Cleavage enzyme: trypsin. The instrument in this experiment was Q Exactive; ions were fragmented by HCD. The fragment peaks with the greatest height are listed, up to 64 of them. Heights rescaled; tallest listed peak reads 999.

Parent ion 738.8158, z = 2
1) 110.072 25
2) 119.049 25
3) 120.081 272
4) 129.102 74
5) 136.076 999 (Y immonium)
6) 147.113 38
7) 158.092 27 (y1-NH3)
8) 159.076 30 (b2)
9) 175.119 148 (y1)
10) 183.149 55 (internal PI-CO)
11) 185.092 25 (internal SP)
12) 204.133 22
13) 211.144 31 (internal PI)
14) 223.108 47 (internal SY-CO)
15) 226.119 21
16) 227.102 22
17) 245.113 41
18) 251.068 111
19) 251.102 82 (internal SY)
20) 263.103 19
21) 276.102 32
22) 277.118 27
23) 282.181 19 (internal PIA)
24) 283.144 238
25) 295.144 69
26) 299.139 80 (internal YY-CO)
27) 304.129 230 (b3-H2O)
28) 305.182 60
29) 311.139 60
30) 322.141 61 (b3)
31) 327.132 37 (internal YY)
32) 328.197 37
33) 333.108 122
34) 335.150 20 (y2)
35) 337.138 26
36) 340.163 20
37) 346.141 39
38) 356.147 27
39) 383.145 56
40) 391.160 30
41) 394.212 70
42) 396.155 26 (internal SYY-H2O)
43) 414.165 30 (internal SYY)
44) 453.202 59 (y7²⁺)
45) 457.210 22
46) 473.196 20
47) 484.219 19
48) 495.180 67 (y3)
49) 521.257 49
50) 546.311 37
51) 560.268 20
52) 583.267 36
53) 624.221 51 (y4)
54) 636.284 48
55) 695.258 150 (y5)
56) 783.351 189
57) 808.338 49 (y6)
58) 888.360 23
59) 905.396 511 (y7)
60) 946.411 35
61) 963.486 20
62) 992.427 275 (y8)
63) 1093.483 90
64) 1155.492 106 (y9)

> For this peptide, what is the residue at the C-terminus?
The residue is arginine (R).

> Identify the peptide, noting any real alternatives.
* ASYYSPIAEC(cam)C(cam)R (almost certain)

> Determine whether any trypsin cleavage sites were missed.
No site was missed.